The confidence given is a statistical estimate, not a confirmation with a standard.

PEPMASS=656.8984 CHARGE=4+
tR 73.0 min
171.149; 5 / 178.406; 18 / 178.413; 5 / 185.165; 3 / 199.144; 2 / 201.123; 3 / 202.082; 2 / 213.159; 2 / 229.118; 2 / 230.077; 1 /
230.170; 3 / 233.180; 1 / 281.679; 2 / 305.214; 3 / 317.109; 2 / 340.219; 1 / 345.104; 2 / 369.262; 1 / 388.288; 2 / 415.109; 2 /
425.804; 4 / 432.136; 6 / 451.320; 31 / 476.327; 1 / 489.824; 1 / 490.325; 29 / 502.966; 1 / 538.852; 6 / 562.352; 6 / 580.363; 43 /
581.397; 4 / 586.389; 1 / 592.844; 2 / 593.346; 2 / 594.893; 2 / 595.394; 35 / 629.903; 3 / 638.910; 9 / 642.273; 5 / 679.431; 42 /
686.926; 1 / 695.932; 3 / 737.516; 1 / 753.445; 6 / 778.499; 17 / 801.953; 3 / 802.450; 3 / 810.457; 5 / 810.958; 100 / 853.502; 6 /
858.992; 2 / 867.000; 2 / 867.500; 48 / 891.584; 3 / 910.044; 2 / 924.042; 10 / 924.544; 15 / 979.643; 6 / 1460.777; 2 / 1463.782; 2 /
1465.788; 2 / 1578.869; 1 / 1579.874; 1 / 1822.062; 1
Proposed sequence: (+304.21)-K(+304.21)LEPISNDDLLVVEK(+304.21) - 0.99
Modifications: a TMTpro tag on the N-terminus, a TMTpro tag on K1 and a TMTpro tag on K15
Error: +1.0 ppm
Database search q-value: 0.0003
Precursor neutral mass: 2623.564 Da
Marked peaks: 451.320 y1 +K(+304.21); 580.363 y2 +E; 679.431 y3 +V; 340.219 y3++; 778.499 y4 +V; 891.584 y5 +L; 737.516 b1 +(+304.21)-K(+304.21); 369.262 b1++; 425.804 b2++ +L; 979.643 b3 +E; 490.325 b3++; 538.852 b4++ +P; 595.394 b5++ +I; 638.910 b6++ +S; 695.932 b7++ +N; 753.445 b8++ +D; 810.958 b9++ +D; 867.500 b10++ +L; 924.042 b11++ +L; 562.352 y2-H2O; 281.679 y2-H2O++; 586.389 b5-H2O++; 629.903 b6-H2O++; 686.926 b7-H2O++; 801.953 b9-H2O++; 802.450 b9-NH3++; 858.992 b10-NH3++; 171.149 internal VV-CO; 185.165 internal LV-CO; 199.144 internal VV; 201.123 internal IS; 202.082 internal SN; 213.159 internal LV; 229.118 internal DL; 230.077 internal ND; 317.109 internal SND; 345.104 internal NDD; 432.136 internal SNDD; 642.273 internal PISNDD; 305.214 whole tag; 924.544 b11++ iso1

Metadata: Organism: Homo sapiens. Experimental condition: strain: HCT116; material: cell lysate; extract: soluble fraction after 48-58 °C heat gradient; multiplexed treatments: water control, O-acetyl-ADP-ribose, ADP-ribose, nicotinamide, NAD, AMP (1 mM each). Peptides were produced with trypsin as the protease. Fragmentation by HCD; spectra measured on Orbitrap Fusion Lumos.